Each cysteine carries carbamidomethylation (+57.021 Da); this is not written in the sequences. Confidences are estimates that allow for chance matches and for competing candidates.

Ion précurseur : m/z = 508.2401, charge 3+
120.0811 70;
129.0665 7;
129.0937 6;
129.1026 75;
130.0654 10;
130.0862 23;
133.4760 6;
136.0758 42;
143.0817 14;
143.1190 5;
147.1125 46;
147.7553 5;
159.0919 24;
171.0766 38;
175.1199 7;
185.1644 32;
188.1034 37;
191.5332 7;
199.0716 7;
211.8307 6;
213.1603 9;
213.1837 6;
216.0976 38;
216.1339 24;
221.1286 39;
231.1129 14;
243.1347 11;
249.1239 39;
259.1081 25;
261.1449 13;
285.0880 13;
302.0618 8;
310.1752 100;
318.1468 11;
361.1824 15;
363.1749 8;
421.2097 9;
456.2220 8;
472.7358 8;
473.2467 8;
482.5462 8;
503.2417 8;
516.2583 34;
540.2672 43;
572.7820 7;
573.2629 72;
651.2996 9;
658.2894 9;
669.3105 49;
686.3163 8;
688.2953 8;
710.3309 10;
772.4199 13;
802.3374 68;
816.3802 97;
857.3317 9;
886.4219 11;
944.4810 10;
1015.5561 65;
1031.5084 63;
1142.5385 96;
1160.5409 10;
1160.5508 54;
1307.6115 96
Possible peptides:
#1 NTFESKFETEYK	0.99
Calculated mass: 1521.6987 Da
Precursor error: -0.2 ppm
Matched intensity: 65%
Bonds covered: 9 of 11
From protein: Transport and Golgi organization protein 1 isoform X1 (LOC113497733, A0A7E5VY16)
Location: 883-894
Species: Trichoplusia ni
Neutral mass: 1521.698 Da
Order not fixed by the main ion series: N1-T2, T9-E10
Marked peaks:
immonium F: 120.08
y1-H2O: 129.10
y1-NH3: 130.09
immonium Y: 136.08
y1: 147.11
a2: 188.10
b2-NH3: 199.07
b2: 216.10
internal-SK: 216.13
internal-TF-CO: 221.13
internal-TF-H2O: 231.11
internal-TF: 249.12
y2: 310.18
y3-H2O: 421.21
y7++: 472.74
y8++: 516.26
y4: 540.27
y5-H2O: 651.30
y5: 669.31
y6: 816.38
y7: 944.48
y8: 1031.51
y9-H2O: 1142.54
y9: 1160.55
y10: 1307.61

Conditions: Species in the dataset: Spodoptera frugiperda and Trichoplusia ni. The sample: strain: High Five; material: cells; extract: tryptic peptides, high pH reversed-phase prefractionated; method: MaxQuant Andromeda peak list, HCD FTMS. Digestion: trypsin. Multiply charged fragments may be listed at their singly charged m/z, since the data were charge-deconvoluted.